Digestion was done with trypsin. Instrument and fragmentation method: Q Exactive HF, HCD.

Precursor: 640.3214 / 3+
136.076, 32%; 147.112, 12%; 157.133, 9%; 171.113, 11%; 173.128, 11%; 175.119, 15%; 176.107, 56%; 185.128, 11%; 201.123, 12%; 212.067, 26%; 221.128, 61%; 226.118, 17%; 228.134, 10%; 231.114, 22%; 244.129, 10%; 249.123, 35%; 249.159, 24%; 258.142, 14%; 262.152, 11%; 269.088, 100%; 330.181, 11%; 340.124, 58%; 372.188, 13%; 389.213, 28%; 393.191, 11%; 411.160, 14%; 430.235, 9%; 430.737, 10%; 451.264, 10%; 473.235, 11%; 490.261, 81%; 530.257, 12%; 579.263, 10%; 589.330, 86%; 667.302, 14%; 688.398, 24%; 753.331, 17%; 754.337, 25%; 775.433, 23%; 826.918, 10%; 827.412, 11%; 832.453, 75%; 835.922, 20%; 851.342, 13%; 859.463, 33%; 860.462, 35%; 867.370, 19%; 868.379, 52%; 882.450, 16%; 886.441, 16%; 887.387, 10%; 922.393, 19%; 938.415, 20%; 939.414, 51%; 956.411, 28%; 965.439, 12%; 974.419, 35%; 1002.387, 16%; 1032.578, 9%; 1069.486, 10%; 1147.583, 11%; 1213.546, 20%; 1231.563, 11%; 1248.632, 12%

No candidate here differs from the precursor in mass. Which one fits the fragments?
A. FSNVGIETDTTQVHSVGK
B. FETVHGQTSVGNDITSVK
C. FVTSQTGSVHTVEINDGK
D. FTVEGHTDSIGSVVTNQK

D
Per candidate, the matched b and y ions number 2 for A, 3 for B, 2 for C and 16 for D.

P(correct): 99%
Peak assignments:
y(5): 589.330
y(4): 490.261
y(8): 832.453
a(2): 221.128
b(9): 974.419
b(2): 249.123
y(3): 389.213
b(9)-H2O: 956.411
y(6): 688.398
y(7): 775.433
b(2)-H2O: 231.114
y(16)++: 835.922
b(12)-H2O: 1213.546
int(GSV-H2O): 226.118
y(17)++: 886.441
y(2)-NH3: 258.142
int(GHTD): 411.160
y(3)-NH3: 372.188
y(12): 1248.632
y(1): 147.112
int(TV): 201.123
y(16)-NH3++: 827.412
int(TV-CO): 173.128
b(3)-H2O: 330.181
y(4)-NH3: 473.235
y(11): 1147.583
b(12): 1231.563
int(IG): 171.113
b(10)-H2O: 1069.486
b(8): 887.387
int(GSV): 244.129
y(16)-H2O++: 826.918
y(10): 1032.578